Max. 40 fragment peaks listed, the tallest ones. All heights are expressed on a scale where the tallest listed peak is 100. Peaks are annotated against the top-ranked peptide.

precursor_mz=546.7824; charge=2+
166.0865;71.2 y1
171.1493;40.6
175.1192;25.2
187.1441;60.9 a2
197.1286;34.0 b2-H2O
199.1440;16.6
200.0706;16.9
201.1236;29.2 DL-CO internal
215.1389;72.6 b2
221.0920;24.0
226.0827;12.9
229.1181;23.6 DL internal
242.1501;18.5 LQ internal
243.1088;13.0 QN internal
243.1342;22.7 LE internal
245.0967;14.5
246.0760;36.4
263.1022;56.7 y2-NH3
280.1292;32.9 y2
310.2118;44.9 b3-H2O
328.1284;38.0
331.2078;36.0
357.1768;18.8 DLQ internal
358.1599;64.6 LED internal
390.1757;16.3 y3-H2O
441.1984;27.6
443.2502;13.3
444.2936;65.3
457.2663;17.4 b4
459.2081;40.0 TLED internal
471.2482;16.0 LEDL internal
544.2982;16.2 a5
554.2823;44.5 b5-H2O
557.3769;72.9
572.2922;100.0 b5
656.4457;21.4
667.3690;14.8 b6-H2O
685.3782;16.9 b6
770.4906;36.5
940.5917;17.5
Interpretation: ITLEDLQNF, firm
Modifications: none; Molecular formula: C49H77N11O17; Calculated mass: 1091.5499 Da; Bonds covered: 6 of 8; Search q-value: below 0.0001; Precursor neutral mass: 1091.550 Da; Order not shown by the fragments: I1-T2, L3-E4

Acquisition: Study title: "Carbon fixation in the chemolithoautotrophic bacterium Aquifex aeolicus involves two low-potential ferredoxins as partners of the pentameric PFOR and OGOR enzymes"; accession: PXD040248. Species of origin: Aquifex aeolicus. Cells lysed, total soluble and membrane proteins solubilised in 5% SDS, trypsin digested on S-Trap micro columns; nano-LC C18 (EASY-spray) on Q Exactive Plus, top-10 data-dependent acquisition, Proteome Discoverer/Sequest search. Recorded for this sample: strain: VF5; material: cells; medium: SME mineral medium with thiosulfate under H2/CO2; time: late exponential phase; extract: total protein extract (5% SDS), S-Trap digestion. Proteolytic enzyme: trypsin. Tandem mass spectra were obtained by HCD.